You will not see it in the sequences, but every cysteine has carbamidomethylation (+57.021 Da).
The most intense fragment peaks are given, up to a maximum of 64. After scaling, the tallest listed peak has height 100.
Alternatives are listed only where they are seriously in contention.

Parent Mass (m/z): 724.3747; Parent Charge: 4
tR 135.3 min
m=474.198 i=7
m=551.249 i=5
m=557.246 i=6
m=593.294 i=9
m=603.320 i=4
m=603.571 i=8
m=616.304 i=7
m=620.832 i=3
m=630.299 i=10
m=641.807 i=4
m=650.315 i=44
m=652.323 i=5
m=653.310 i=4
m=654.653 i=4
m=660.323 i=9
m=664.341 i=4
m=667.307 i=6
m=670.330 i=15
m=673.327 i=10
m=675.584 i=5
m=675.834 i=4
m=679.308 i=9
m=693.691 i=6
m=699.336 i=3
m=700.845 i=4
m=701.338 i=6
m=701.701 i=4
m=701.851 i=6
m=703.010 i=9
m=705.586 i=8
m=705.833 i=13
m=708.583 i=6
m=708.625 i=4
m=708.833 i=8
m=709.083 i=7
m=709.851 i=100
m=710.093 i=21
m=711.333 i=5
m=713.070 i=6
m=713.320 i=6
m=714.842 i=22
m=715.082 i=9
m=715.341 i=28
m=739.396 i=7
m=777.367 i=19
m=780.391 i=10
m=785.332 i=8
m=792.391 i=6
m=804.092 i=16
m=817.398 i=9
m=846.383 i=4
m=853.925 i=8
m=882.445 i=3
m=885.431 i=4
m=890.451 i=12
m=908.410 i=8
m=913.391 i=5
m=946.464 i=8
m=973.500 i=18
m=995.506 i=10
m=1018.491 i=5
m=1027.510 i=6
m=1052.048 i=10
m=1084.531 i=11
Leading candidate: RVTM(ox)ILQSPSFREELEGLIQEQM(ox)K, probability 60%
Peaks accounted for: y4+ = 551.249, y5+ = 679.308, b18+++ = 701.701, b19+++ = 739.396, y6+ = 792.391, b17++ = 995.506, b18++ = 1052.048

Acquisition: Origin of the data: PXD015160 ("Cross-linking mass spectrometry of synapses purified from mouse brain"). The sample derives from Mus musculus. Experimental condition: material: hippocampal synaptosomes; treatment: DSSO cross-linking. Digest: trypsin. Instrument used: LTQ Orbitrap. Fragmentation used: CID.